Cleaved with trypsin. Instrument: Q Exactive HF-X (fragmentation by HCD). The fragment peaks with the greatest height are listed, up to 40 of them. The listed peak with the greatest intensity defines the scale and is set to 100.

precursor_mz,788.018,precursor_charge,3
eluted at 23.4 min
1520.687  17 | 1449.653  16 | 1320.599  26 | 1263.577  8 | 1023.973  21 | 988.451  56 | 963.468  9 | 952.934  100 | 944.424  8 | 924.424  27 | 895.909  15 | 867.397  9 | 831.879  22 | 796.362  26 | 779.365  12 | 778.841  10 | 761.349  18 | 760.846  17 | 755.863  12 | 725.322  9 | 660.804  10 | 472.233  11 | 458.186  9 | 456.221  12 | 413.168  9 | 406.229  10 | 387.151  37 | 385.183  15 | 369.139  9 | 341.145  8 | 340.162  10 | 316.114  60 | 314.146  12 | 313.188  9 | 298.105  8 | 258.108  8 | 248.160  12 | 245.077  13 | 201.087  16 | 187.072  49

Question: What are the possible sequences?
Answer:
1. ADEAAGGGAAAAEGGNEGNKEESATK (99%)

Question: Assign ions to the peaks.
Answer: 248.160 -> y2+; 406.229 -> y4+; 963.468 -> y9+; 1263.577 -> y12+; 1320.599 -> y13+; 660.804 -> y13++; 1449.653 -> y14+; 725.322 -> y14++; 1520.687 -> y15+; 760.846 -> y15++; 796.362 -> y16++; 831.879 -> y17++; 867.397 -> y18++; 895.909 -> y19++; 924.424 -> y20++; 952.934 -> y21++; 988.451 -> y22++; 1023.973 -> y23++; 187.072 -> b2+; 316.114 -> b3+; 387.151 -> b4+; 458.186 -> b5+; 944.424 -> y21-NH3++; 298.105 -> b3-H2O+; 369.139 -> b4-H2O+; 201.087 -> internal EA; 245.077 -> internal DE; 258.108 -> internal AEG; 761.349 -> y15++ iso1

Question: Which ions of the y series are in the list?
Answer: y2, y4, y9, y12, y13, y14, y15, y16, y17, y18, y19, y20, y21, y22 and y23.